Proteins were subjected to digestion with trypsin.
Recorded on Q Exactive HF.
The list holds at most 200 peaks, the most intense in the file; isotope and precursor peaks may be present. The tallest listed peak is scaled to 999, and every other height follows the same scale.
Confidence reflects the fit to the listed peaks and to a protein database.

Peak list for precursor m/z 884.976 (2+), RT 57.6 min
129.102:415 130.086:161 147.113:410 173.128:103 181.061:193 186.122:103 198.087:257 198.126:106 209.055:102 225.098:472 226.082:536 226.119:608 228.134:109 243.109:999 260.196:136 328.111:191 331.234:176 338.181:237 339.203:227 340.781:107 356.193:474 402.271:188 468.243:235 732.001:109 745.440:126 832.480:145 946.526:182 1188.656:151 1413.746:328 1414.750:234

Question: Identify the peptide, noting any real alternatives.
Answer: QNLPQLENSTIEAALK (99%)

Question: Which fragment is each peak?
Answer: 147.113 y1, 260.196 y2, 331.234 y3, 402.271 y4, 745.440 y7, 832.480 y8, 946.526 y9, 1188.656 y11, 1413.746 y13, 243.109 b2, 356.193 b3, 129.102 y1-H2O, 130.086 y1-NH3, 225.098 b2-H2O, 226.082 b2-NH3, 338.181 b3-H2O, 226.119 int PQ, 228.134 int NL, 339.203 int LPQ, 468.243 int PQLE, 1414.750 y13 M+1

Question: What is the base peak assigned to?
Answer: The m/z 243.109 peak is b2, meaning the first 2 residues (QN), charge 1+.

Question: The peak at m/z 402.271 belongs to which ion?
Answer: The signal at m/z 402.271 is annotated y4: the last 4 residues (AALK), charge 1+.

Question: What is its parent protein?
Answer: Transketolase (Aud_008214, A0A8H3NEW3, Aspergillus udagawae), residues 528 to 543; it is shared, with other genes numbering 4.

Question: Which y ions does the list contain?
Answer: y1, y2, y3, y4, y7, y8, y9, y11 and y13.